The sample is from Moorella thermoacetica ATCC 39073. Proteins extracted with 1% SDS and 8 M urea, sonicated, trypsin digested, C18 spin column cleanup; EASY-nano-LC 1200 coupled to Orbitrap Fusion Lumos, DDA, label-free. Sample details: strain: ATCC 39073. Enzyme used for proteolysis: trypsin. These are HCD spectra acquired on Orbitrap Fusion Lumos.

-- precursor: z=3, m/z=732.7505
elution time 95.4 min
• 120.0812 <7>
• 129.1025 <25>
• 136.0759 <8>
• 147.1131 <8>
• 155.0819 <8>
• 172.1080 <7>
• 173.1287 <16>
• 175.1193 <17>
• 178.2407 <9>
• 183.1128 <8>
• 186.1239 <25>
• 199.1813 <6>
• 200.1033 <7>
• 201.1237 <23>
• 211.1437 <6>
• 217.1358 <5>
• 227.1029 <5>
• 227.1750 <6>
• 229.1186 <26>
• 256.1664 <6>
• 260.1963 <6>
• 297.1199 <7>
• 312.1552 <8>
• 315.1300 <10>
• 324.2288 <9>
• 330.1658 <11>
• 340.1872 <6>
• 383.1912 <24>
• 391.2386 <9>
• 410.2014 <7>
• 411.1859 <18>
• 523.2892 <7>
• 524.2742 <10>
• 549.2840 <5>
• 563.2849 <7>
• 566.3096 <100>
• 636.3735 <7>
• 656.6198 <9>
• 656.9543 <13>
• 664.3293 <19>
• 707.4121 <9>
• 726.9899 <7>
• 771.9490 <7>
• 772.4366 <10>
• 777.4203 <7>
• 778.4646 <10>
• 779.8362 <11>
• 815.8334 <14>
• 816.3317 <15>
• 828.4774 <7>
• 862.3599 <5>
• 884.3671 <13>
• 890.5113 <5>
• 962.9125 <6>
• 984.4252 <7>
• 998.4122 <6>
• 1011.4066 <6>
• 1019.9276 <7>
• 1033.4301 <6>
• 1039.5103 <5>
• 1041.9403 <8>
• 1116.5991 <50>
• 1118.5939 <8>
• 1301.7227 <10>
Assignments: 1116.5991 is y10, 129.1025 is y1-18, 664.3293 is y6, 411.1859 is b4-17, 315.1300 is b3, 524.2742 is b5-17, 1301.7227 is y12, 391.2386 is y3, 707.4121 is b7-18, 147.1131 is y1, 636.3735 is b6-18, 172.1080 is a2, 563.2849 is y5, 297.1199 is b3-18, 828.4774 is y16^2+, 777.4203 is y7, 523.2892 is b5-18, 200.1033 is b2, 410.2014 is b4-18, 260.1963 is y2, 256.1664 is internal IAA, 340.1872 is internal PEL, 890.5113 is y8
What it could be:
1) QADILIAAVGKPELITGDMIK [99%]
PTMs: none; Formula: C98H170N24O30S; Precursor error: +2.8 ppm; Explained intensity: 33%; Source protein: Bifunctional protein FolD (folD, Q2RIB4); Measured neutral mass: 2195.230 Da; Residues the ladder does not order: Q1-A2, I6-V9, G10-K11, P12-E13, G17-D18